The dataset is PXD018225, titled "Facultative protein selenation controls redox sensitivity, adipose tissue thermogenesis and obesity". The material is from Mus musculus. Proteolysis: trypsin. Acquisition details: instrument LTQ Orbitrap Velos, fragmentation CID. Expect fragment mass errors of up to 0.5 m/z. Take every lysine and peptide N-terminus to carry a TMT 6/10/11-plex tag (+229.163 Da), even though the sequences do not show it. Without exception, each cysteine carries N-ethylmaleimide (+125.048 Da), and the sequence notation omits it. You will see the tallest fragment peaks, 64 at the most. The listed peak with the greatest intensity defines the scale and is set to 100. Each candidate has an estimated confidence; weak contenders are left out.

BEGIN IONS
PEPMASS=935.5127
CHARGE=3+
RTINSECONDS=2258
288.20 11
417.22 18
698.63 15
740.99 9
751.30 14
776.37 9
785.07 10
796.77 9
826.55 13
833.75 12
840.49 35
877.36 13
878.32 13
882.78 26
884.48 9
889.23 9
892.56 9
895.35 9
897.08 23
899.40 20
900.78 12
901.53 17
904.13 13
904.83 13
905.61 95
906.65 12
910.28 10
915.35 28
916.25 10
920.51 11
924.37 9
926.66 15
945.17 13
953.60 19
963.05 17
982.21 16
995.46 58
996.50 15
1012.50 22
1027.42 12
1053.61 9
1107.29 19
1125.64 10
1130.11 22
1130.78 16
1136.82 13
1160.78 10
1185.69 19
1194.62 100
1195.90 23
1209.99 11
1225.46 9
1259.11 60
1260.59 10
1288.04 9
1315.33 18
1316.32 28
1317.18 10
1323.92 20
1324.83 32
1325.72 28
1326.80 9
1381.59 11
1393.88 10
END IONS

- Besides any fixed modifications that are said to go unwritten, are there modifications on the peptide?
  No reportable modification.

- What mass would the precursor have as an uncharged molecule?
  Neutral mass: 2803.516 Da; formula: (m/z − 1.00728) × 3.

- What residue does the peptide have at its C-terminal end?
  Arginine, written R.

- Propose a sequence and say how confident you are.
  RVHEEDKAGAQLIGFYDEIR
ID confidence: 99%

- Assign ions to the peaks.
  288.20	y2 +IR
417.22	y3 +E
899.40	y7
1012.50	y8 +I
1125.64	y9 +L
1381.59	y12 +GAQ
905.61	y14 2+ +KA
963.05	y15 2+ +D
1027.42	y16 2+ +E
1160.78	y18 2+ +HE
1209.99	y19 2+ +V
995.46	b6
740.99	b9 2+ +KAG
776.37	b10 2+ +A
840.49	b11 2+ +Q
953.60	b13 2+ +LI
982.21	b14 2+ +G
1194.62	b17 2+ +FYD
1259.11	b18 2+ +E
1185.69	b17-H2O 2+
1324.83	y11 or a7
996.50	b6 iso1

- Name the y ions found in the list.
  y2, y3, y7, y8, y9, y12, y14, y15, y16, y18 and y19.